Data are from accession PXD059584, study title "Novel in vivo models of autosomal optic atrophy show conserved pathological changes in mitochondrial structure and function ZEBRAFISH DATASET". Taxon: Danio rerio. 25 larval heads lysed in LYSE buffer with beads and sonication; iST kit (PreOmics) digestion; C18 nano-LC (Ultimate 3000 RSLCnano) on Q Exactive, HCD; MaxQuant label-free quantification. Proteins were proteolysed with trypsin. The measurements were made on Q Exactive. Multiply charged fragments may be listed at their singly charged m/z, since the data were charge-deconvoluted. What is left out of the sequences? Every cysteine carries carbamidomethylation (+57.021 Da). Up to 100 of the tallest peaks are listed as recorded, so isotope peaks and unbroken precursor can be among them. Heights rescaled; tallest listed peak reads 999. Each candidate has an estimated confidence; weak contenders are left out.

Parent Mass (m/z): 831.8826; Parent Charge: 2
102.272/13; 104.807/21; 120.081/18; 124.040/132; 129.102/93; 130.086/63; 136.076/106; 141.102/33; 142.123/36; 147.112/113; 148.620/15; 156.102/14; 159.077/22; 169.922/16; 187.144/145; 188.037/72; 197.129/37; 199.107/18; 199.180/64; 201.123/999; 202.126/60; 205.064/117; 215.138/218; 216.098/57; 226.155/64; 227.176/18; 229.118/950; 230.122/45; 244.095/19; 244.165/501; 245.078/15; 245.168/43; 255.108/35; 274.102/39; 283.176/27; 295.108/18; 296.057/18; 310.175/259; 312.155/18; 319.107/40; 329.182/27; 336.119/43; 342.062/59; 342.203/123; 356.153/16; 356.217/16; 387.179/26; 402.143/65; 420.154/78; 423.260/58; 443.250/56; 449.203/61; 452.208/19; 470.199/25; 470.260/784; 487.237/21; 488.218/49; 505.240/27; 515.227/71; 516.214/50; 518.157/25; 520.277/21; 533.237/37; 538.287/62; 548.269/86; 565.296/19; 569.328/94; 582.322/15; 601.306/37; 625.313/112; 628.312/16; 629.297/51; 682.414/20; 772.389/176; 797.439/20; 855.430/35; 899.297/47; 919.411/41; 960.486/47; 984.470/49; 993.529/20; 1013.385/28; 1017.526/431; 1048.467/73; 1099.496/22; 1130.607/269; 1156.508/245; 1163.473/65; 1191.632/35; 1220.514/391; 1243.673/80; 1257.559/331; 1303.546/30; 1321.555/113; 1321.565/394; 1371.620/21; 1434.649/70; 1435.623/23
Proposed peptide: DIITGDEM[Oxidation]FSDIYK
How sure: 0.99
Formula: C73H111N15O27S | Calculated mass: 1661.7495 Da | Precursor mass error: +0.7 ppm | Backbone bonds with an ion: 11 of 13 | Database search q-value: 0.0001
Peak annotations: 120.081 imm. F, 129.102 y1-H2O, 130.086 y1-NH3, 136.076 imm. Y, 147.112 y1, 159.077 internal TG, 187.144 internal IT-CO, 197.129 internal IT-H2O, 199.180 internal II-CO, 201.123 a2, 202.126 a2 iso1, 215.138 internal IT, 227.176 internal II, 229.118 b2, 230.122 b2 iso1, 245.078 internal DE, 274.102 internal TGD, 295.108 internal M[Oxidation]F, 310.175 y2, 342.203 b3, 423.260 y3, 443.250 b4, 520.277 y4-H2O, 538.287 y4, 625.313 y5, 772.389 y6, 855.430 y7-CH4SO, 919.411 y7, 984.470 y8-CH4SO, 1048.467 y8, 1099.496 y9-CH4SO, 1156.508 y10-CH4SO, 1220.514 y10, 1257.559 y11-CH4SO, 1303.546 y11-H2O, 1321.565 y11, 1434.649 y12